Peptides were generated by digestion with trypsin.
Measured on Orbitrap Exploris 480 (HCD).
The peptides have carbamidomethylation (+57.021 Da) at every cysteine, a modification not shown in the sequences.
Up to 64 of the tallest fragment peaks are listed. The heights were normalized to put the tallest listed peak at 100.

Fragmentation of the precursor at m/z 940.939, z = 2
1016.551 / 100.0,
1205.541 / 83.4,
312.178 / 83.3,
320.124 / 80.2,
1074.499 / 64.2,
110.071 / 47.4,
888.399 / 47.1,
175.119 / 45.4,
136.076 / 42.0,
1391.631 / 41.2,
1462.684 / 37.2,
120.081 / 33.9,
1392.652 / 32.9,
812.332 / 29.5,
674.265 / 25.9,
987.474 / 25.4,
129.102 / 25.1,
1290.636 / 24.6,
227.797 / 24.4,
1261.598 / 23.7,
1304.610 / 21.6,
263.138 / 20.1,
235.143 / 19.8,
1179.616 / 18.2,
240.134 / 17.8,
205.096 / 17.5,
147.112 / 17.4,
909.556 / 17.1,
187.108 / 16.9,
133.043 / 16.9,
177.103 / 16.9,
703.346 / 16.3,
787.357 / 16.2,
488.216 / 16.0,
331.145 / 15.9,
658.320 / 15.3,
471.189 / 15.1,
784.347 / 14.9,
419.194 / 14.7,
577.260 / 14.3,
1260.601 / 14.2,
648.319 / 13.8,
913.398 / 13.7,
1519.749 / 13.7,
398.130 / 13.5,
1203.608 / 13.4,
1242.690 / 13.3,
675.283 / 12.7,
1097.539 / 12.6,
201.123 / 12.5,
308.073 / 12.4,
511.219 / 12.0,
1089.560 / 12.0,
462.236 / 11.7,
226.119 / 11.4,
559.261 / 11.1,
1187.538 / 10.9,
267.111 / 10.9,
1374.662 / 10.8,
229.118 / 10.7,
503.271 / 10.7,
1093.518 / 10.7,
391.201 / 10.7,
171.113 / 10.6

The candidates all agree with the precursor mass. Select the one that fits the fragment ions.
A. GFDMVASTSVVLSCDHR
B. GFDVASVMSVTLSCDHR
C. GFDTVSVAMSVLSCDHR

B
How many b and y ions match? 7 for A, 15 for B and 6 for C.

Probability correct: 99%
Peak annotations: 175.119 y1; 312.178 y2; 674.265 y5; 787.357 y6; 888.399 y7; 987.474 y8; 1074.499 y9; 1205.541 y10; 1304.610 y11; 1391.631 y12; 1462.684 y13; 205.096 b2; 320.124 b3; 419.194 b4; 577.260 b6; 1187.538 y10-H2O; 658.320 b7-H2O; 177.103 a2; 391.201 a4; 171.113 internal-VA; 187.108 internal-SV; 201.123 internal-VT; 110.071 H immonium; 120.081 F immonium; 133.043 C(cam) immonium